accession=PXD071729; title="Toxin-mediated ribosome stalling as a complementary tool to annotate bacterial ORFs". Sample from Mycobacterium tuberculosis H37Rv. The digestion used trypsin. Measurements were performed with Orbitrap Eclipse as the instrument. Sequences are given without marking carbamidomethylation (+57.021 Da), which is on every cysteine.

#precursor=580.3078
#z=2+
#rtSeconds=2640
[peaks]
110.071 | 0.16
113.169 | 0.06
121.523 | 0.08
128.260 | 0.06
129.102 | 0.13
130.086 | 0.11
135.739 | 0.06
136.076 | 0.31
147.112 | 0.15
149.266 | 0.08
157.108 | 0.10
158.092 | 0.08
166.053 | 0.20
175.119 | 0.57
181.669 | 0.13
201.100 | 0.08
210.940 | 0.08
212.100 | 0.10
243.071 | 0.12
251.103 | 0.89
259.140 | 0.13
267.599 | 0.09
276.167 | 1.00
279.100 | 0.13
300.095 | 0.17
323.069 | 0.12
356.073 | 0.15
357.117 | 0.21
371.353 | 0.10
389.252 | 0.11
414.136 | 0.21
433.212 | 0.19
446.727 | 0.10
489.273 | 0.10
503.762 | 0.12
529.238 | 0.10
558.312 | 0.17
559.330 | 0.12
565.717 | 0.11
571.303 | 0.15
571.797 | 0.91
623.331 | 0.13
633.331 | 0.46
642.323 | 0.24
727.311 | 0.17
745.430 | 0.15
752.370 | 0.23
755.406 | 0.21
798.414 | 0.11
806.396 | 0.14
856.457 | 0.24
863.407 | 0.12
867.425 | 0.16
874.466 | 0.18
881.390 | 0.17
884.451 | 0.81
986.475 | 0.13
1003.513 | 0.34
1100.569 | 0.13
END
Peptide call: REENLLETR
Probability correct: 99%
Formula: C47H82N16O18
Monoisotopic mass: 1158.5993 Da
Precursor mass error: +1.5 ppm
Matched intensity: 45%
Protein match: ABC transporter ATP-binding/permease protein Rv1747 (Rv1747, O65934)
Protein's organism: Mycobacterium tuberculosis
Precursor neutral mass: 1158.601 Da
Order not shown by the fragments: none
What each peak is:
157.108: y1-H2O+
158.092: y1-NH3+
175.119: y1+
259.140: y2-NH3+
276.167: y2+
529.238: b4+
571.303: precursor-H2O++
571.797: precursor-NH3++
642.323: b5+
745.430: y6+
755.406: b6+
856.457: y7-H2O+
867.425: b7-NH3+
874.466: y7+
884.451: b7+
986.475: y8-NH3+
1003.513: y8+